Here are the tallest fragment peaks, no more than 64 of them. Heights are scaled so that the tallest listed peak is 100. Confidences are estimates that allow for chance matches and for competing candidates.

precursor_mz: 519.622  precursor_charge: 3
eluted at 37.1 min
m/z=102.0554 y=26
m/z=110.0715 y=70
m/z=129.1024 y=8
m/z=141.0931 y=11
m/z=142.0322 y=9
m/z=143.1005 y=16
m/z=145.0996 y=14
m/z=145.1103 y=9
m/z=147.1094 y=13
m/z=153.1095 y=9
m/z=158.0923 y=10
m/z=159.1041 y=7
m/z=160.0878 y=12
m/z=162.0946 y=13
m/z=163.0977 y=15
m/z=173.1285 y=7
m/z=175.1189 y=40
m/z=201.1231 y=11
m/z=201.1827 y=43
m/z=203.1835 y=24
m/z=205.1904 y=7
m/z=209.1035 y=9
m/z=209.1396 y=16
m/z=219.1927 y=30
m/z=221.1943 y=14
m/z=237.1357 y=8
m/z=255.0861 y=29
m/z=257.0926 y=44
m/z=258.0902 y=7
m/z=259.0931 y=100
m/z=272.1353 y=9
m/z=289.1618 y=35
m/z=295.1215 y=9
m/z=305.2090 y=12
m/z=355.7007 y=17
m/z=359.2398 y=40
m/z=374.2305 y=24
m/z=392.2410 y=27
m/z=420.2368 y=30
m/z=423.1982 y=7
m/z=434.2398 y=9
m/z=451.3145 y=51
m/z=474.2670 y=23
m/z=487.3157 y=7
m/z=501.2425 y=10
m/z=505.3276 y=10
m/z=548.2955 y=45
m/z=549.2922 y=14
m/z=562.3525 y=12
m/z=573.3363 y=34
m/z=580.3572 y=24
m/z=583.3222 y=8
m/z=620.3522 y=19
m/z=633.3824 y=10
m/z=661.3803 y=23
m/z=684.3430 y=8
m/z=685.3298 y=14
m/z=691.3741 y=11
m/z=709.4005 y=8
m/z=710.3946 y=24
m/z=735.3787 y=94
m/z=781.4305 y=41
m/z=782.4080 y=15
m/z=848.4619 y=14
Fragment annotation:
735.3787,b4
451.3145,y1
392.2410,b1
102.0554,imm(E)
580.3572,y2
620.3522,b3
848.4619,b5
305.2090,tag ion
562.3525,y2-H2O
505.3276,b2
709.4005,y3
487.3157,b2-H2O
Peptide candidates:
* [iTRAQ8plex]-SIDDLEEK[iTRAQ8plex]: 99%
Molecular formula: C53[13C]14H113N15[15N]2O24
Explained intensity: 22%
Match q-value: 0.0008
Neutral mass: 1555.844 Da
Residues the ladder does not order: none

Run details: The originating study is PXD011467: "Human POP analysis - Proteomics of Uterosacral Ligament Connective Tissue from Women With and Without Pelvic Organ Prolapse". Biological source: Homo sapiens. Sample details: material: uterosacral ligament connective tissue. Enzymatic digestion was performed using trypsin. The spectra were recorded on Q Exactive.